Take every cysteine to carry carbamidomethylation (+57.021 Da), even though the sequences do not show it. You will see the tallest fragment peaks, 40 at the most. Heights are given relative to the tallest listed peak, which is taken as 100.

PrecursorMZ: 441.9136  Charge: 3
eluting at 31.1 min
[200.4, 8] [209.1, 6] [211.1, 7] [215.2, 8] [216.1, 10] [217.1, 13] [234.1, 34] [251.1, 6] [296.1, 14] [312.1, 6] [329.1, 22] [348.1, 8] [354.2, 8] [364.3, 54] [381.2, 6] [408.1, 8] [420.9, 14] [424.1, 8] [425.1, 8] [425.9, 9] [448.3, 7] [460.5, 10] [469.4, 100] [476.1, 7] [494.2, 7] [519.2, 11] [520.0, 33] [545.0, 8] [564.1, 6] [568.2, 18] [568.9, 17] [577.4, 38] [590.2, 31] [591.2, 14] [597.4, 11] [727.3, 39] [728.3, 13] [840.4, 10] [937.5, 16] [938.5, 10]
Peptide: GIDTPLHAATISK
Assignment confidence: firm, 99%
Mods: none
Monoisotopic mass: 1322.7194 Da
Explained intensity: 72%
Backbone bonds with an ion: 9 of 12
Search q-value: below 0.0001
Species: Bacillus subtilis
Neutral mass: 1322.719 Da
Order taken from the database: G1-I2, T10-I11, S12-K13
Fragment matches:
469.4  y9++
364.3  y7++
727.3  y7
577.4  y11++
234.1  y2
520.0  y10++
590.2  y6
329.1  y3-H2O
568.2  y11-H2O++
937.5  y9
591.2  y6 isotope
296.1  y6++
420.9  y8++
728.3  y7 isotope
519.2  y5
840.4  y8
938.5  y9 isotope
448.3  y4

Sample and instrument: Species of origin: Bacillus subtilis subsp. subtilis NCIB 3610 = ATCC 6051 = DSM 10. Sample conditions: strain: NCIB 3610; material: pellicle biofilm cells; time: 32 h. Digested with trypsin. The data were collected using HCD fragmentation. Fragment m/z values are accurate only to about 0.5.